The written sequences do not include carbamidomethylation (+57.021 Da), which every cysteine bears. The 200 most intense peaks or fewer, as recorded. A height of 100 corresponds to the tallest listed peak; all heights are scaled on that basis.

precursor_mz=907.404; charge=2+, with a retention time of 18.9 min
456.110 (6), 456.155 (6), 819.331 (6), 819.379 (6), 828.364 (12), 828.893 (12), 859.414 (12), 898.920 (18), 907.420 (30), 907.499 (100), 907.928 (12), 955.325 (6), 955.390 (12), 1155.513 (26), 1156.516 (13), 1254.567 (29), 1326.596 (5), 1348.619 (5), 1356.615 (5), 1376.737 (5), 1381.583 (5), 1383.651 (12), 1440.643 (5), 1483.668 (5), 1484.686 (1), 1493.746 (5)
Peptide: SGGETGAVSLDMDQYQR (0.90)
Modified residues: none; Molecular formula: C73H116N22O30S; Theoretical neutral mass: 1812.7948 Da; Intensity explained: 27%; Bonds covered: 4 of 16
Annotation: 859.41 b10, 955.39 y7, 1155.51 y9, 1156.52 y9 isotope, 1254.57 y10, 1483.67 y13

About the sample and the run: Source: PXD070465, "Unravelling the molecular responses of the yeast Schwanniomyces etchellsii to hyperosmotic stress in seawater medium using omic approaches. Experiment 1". Experimental condition: organism: Schwanniomyces etchellsii; strain: CECT 11406; material: yeast cells. The enzyme used for digestion was trypsin. Instrument = TripleTOF 6600+.